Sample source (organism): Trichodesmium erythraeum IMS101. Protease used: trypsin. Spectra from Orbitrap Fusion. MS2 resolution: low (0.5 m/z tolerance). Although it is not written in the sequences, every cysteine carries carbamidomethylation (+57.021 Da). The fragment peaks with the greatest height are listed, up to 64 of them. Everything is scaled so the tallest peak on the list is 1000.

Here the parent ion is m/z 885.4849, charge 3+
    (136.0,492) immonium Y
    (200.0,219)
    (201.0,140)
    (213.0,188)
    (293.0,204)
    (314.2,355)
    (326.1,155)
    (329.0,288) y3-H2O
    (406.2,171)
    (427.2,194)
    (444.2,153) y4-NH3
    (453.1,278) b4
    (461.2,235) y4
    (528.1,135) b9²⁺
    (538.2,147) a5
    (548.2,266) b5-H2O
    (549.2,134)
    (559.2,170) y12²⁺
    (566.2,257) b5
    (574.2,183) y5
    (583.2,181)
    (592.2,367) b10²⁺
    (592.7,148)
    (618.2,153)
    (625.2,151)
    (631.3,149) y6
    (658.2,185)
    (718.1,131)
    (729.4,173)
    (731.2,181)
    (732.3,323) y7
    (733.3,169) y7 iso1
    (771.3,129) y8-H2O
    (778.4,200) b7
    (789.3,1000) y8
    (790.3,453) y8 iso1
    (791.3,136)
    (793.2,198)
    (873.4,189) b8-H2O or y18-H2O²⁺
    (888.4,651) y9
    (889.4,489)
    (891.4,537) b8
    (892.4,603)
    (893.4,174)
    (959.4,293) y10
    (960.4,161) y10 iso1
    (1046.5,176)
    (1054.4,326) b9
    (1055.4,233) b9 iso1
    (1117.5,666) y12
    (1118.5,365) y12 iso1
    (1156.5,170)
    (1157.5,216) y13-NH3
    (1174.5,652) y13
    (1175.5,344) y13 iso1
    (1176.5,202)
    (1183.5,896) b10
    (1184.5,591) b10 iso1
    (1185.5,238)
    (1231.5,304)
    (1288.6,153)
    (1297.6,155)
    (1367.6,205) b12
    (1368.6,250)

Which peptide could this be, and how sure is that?
ITHTLPDLYELAIGGTAVGTGLNTVK
Confidence in the match: 99%
Close rivals: none close

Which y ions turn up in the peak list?
y4, y5, y6, y7, y8, y9, y10, y12 and y13.

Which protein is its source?
Fumarate hydratase class II (fumC, Q116C7), residues 220 to 245.

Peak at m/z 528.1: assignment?
The ion at m/z 528.1 is b9²⁺, corresponding to the first 9 residues (ITHTLPDLY), charge 2+.